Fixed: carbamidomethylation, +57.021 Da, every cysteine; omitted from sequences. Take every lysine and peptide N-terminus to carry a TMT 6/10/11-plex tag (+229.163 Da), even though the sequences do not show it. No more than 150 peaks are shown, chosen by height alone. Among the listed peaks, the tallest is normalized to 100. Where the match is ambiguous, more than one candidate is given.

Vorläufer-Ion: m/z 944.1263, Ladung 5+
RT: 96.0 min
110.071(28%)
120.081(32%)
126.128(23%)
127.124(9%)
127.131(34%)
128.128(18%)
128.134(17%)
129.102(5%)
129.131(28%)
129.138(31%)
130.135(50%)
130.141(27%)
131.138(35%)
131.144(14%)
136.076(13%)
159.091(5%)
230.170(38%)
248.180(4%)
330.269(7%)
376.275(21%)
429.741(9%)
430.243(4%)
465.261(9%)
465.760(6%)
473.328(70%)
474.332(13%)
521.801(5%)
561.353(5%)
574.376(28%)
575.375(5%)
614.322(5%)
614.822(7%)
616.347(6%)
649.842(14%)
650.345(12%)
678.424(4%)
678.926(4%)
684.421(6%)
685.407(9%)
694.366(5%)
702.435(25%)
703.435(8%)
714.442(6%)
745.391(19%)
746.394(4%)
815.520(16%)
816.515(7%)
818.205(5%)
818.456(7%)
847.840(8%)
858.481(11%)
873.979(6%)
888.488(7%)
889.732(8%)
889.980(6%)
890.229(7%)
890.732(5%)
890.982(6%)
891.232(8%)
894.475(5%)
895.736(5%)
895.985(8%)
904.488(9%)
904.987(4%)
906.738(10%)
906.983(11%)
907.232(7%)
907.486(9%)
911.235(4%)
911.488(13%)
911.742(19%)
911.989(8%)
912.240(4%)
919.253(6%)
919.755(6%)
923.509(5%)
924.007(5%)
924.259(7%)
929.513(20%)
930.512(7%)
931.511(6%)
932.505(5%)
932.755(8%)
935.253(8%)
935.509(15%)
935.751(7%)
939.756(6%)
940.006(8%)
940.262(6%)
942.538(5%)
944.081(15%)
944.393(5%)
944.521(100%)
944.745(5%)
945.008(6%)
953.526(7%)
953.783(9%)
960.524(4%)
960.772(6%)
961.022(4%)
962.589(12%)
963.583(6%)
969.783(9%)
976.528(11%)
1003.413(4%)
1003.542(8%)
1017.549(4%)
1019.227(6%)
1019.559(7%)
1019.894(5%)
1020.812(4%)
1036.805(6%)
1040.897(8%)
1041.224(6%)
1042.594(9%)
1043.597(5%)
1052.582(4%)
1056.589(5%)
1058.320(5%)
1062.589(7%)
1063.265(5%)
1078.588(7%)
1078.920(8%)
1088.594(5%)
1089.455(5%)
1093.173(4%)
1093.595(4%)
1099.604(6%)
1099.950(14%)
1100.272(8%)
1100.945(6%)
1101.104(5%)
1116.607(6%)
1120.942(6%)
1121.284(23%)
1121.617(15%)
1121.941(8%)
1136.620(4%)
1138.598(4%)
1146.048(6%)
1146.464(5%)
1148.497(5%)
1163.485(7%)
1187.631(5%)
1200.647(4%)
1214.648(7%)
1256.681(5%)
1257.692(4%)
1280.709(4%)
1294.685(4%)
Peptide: SLADELALVDVLEDKLKGEMM[Oxidation]DLQHGSLFLQTPK
Probability correct: 45%
Other contenders: SLADELALVDVLEDKLKGEM[Oxidation]MDLQHGSLFLQTPK (confidence 45%)
Organism: Mus musculus
Peak assignments for the leading candidate:
ion	m/z
Imm-H	110.07
Imm-F	120.08
reporter ion	126.13
reporter ion	127.12
reporter ion	127.13
reporter ion	128.13
reporter ion	128.13
reporter ion	129.13
reporter ion	129.14
reporter ion	130.14
reporter ion	130.14
reporter ion	131.14
reporter ion	131.14
tag ion	230.17
y(1)	376.28
y(2)	473.33
y(2)+i	474.33
y(3)	574.38
y(3)+i	575.38
b(4)	616.35
y(4)-H2O	684.42
y(4)-NH3	685.41
y(4)	702.44
y(4)+i	703.44
b(5)	745.39
b(5)+i	746.39
y(5)	815.52
y(5)+i	816.52
b(6)	858.48
b(7)	929.51
b(7)+i	930.51
b(7)+2i	931.51
y(6)	962.59
b(8)	1042.59
b(8)+i	1043.60
b(24)(3+)	1120.94
y(23)(3+)	1121.28
y(23)(3+)+i	1121.62
b(27)(3+)	1214.65
b(10)	1256.68
b(10)+i	1257.69

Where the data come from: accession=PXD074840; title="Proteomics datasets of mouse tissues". The biological source of the sample is Mus musculus. The sample: strain: C57BL/6N; sex: male and female mixed in TMT set. The sample was digested using trypsin. Instrument = Orbitrap Exploris 240; fragmentation = HCD.